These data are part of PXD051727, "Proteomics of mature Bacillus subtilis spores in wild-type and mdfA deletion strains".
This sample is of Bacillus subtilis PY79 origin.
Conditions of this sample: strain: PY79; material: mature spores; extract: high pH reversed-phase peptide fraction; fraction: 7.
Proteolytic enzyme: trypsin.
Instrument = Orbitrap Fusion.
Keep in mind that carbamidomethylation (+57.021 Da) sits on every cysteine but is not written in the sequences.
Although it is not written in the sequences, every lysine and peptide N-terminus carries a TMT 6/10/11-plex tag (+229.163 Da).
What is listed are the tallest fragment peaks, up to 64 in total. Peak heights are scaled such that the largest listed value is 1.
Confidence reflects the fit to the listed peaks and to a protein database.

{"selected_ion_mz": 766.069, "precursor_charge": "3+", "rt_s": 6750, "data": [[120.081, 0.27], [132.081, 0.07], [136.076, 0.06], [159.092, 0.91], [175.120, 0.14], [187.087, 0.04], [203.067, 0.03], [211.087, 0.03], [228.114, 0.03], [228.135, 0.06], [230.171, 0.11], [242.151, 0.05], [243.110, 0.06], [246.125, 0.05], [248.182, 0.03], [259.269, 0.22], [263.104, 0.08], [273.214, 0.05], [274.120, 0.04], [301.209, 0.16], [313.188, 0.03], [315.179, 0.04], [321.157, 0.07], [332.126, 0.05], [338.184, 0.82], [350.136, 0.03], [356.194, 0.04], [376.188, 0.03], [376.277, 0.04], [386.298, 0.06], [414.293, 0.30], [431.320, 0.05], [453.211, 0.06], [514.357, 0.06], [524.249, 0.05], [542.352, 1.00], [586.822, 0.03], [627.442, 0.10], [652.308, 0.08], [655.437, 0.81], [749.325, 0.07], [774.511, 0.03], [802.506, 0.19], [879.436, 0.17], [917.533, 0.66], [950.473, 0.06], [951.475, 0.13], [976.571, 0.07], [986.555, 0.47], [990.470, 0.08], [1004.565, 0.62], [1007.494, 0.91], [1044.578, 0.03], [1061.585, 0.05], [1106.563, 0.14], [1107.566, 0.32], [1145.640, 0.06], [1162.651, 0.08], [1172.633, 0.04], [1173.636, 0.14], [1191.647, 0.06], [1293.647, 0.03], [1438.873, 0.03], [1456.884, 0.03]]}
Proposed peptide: AIQIFDSWVGALNQADYR
Assignment confidence: 99%
Monoisotopic mass: 2295.1851 Da
Share of listed intensity explained: 85%
Bonds covered: 16 of 17
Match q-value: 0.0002
Protein match: Uroporphyrinogen decarboxylase (hemE, P32395)
Species: Bacillus subtilis
Observed mass: 2295.185 Da
Order not shown by the fragments: L12-N13
Annotated peaks:
175.120,y_1 +R
338.184,y_2 +Y
453.211,y_3 +D
524.249,y_4 +A
652.308,y_5 +Q
879.436,y_7 +LN
950.473,y_8 +A
1007.494,y_9 +G
1106.563,y_10 +V
301.209,b_1 +A
414.293,b_2 +I
542.352,b_3 +Q
655.437,b_4 +I
802.506,b_5 +F
917.533,b_6 +D
1004.565,b_7 +S
321.157,y_2-NH3
749.325,y_6-NH3
990.470,y_9-NH3
986.555,b_7-H2O
1172.633,b_8-H2O
273.214,a_1
386.298,a_2
514.357,a_3
627.442,a_4
774.511,a_5
976.571,a_7
203.067,internal-DS
228.135,internal-LN
242.151,internal-IQ
243.110,internal-NQ
246.125,internal-SW-CO
263.104,internal-FD
274.120,internal-SW
332.126,internal-FDS-H2O
350.136,internal-FDS
356.194,internal-LNQ
376.188,internal-IFD
120.081,Imm-F
136.076,Imm-Y
159.092,Imm-W
230.171,intact tag